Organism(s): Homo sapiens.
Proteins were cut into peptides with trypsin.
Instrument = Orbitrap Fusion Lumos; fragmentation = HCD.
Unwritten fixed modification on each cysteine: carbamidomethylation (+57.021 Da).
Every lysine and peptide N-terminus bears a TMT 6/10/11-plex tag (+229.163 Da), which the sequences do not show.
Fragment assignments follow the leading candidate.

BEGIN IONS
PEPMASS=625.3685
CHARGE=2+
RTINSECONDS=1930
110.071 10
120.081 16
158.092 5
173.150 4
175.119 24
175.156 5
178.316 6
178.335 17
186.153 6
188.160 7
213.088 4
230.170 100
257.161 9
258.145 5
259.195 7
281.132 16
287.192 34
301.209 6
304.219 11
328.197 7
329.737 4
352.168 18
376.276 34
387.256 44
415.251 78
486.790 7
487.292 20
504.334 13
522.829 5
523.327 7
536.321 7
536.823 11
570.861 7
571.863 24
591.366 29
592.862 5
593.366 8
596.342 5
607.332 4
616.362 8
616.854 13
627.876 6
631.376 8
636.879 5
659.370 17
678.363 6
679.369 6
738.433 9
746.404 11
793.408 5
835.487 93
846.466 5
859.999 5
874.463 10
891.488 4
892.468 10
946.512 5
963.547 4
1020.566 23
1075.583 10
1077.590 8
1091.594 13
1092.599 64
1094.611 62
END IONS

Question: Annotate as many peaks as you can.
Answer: 120.08 [Imm-F] | 230.17 [cleaved tag] | 259.20 [a1] | 287.19 [b1] | 376.28 [y1] | 387.26 [a2] | 415.25 [b2] | 504.33 [y2] | 591.37 [y3] | 616.36 [precursor-18^2] | 616.85 [precursor-17^2] | 631.38 [a4] | 659.37 [b4] | 738.43 [y4] | 746.40 [b5] | 835.49 [y5] | 846.47 [a6] | 874.46 [b6] | 946.51 [y6-17] | 963.55 [y6]

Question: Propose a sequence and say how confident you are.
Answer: GQPFSQK (prob. 99%)

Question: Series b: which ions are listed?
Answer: b1, b2, b4, b5 and b6.